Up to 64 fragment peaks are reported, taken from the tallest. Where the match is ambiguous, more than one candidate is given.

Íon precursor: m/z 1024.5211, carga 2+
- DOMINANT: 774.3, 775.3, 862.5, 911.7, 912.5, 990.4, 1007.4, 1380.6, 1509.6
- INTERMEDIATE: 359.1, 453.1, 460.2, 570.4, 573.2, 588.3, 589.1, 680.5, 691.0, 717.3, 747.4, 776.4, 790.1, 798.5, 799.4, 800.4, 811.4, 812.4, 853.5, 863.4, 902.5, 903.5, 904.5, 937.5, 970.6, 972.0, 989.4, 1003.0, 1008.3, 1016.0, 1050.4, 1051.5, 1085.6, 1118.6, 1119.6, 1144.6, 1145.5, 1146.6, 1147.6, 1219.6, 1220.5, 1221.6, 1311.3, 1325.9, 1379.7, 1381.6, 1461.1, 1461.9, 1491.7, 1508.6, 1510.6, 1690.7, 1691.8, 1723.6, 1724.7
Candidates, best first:
  LIVTIEC(cam)TESKGEGATPSR | 99%
Modifications: carbamidomethylation on C7
Precursor error: +1.0 ppm
Matched intensity: 30%
Bond coverage: 12 of 18
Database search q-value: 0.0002
From protein: Uncharacterized protein (CHLRE_10g462950v5, A8I1D3)
Organism: Chlamydomonas reinhardtii
Interpreted peaks: 359.1: y3+ | 460.2: y4+ | 588.3: y6+ | 717.3: y7+ | 774.3: y8+ | 989.4: y10+ | 1219.6: y12+ | 1379.7: y13+ | 1508.6: y14+ | 911.7: y17++ | 1146.6: b10+ | 937.5: b18++ | 1491.7: y14-NH3+ | 811.4: b7-H2O+ | 812.4: b7-NH3+ | 912.5: b8-H2O+ | 902.5: y9+ or a8+ | 589.1: y6+ M+1

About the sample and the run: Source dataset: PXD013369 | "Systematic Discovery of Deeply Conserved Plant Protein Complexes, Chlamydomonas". The sample was prepared from Chlamydomonas reinhardtii. Conditions of this sample: run type: fraction series; strain: UTEX 2337 (cell wall-less); material: whole cells; extract: nuclear extract (CelLytic PN kit); method: size exclusion fractionation (BioSep-SEC-s4000), Orbitrap Fusion; fraction: 14. Cleavage enzyme: trypsin. Fragments were measured at unit resolution, so match them within 0.5 m/z.